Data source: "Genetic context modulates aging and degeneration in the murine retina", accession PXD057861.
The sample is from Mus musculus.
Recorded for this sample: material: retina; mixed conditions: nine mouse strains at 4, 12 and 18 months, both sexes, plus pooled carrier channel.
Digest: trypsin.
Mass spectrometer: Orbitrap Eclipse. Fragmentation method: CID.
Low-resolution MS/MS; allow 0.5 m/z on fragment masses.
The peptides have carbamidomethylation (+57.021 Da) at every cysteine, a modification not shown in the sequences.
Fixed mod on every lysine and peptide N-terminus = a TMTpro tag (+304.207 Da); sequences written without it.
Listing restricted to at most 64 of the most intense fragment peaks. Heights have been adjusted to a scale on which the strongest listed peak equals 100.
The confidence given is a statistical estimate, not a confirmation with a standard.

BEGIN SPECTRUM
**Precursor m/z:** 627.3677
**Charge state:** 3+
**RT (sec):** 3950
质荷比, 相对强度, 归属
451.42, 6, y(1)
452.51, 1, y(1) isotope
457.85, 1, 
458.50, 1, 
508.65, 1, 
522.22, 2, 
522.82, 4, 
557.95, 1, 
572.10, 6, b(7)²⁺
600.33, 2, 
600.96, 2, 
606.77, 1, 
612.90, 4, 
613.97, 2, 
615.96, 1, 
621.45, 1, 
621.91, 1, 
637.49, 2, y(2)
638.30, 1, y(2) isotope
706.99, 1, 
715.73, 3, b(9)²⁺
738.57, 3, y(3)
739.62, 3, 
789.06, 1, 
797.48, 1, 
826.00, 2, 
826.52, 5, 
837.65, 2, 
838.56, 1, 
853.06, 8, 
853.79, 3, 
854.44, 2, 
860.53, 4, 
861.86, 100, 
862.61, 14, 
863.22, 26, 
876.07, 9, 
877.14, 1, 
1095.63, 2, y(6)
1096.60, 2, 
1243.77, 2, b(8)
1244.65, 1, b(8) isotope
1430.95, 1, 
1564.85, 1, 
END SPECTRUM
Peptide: LRPNEEVTWK
Estimated probability: 0.85
Modified residues: only the fixed ones
Formula: C73[13C]14H140N18[15N]4O23
Monoisotopic mass: 1879.0813 Da
Precursor mass error: -0.0 ppm
Bonds covered: 4 of 9
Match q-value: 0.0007
Protein match: NADH dehydrogenase [ubiquinone] 1 beta subcomplex subunit 1 (Ndufb1, P0DN34)
Species: Mus musculus
Observed mass: 1879.081 Da
Cleavage: one end was not made by the enzyme